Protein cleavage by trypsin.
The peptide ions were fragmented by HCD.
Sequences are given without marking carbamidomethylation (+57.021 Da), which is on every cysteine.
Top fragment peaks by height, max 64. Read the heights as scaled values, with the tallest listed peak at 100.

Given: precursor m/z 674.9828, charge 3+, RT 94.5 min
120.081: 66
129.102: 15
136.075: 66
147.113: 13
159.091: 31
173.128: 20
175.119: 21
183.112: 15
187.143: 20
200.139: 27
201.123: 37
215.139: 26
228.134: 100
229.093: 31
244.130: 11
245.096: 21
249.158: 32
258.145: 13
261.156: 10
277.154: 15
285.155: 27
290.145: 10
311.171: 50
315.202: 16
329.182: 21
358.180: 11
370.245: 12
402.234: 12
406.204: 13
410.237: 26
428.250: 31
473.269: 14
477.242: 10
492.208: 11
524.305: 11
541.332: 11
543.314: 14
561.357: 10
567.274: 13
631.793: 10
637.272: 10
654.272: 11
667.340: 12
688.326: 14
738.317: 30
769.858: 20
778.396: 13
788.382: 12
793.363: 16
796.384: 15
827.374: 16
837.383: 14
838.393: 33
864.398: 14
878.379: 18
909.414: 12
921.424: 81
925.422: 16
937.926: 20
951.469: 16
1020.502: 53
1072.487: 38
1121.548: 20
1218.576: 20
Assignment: LPAWGFEQQEVTCASSGR
Conf.: 0.90
PTMs: only the fixed ones
Precursor error: +0.0 ppm
Intensity explained: 14%
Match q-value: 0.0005
Residues the ladder does not order: L1-E10, S15-G17
Fragment annotation: F immonium 120.081, W immonium 159.091, y1+ 175.119, y4+ 406.204, y5+ 477.242, y6+ 637.272, y7+ 738.317, y8+ 837.383